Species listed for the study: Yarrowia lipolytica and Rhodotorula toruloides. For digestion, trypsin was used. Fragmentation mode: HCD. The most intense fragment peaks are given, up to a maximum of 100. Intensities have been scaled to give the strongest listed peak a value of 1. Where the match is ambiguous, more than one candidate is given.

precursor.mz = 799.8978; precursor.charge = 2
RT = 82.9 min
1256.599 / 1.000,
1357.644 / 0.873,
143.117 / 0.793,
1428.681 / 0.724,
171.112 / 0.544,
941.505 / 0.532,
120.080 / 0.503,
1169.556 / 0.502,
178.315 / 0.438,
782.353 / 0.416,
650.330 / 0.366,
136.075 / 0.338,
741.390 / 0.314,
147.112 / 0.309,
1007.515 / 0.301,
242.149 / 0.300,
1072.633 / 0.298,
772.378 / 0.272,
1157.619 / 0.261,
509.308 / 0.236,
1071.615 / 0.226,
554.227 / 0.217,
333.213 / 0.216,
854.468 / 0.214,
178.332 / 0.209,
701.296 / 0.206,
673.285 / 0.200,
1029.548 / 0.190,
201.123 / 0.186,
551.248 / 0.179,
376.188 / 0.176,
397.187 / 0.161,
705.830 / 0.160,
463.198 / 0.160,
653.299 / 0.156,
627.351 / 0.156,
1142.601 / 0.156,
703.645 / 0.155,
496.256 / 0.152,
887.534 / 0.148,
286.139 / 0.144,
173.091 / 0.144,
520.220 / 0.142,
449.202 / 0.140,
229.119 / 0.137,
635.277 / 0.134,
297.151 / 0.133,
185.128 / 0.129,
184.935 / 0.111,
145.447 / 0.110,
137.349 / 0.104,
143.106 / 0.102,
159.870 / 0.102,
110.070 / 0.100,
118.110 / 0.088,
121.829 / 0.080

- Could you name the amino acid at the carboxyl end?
  Lysine (K).

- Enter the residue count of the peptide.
  Its length is 14 residues.

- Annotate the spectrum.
  147.11 = y1, 333.21 = y3, 627.35 = y5, 741.39 = y6, 854.47 = y7, 941.51 = y8, 1169.56 = y9, 1256.60 = y10, 1357.64 = y11, 1428.68 = y12, 171.11 = b2, 242.15 = b3, 705.83 = y12-H2O²⁺, 143.12 = a2, 173.09 = internal AT, 201.12 = internal SL, 120.08 = immonium F

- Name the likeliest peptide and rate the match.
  {"AVATSC[+125.0477]SLNFFSVK": "99%"}

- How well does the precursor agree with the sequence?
  From the calculated m/z, 799.8978, an error of 0.0 ppm follows.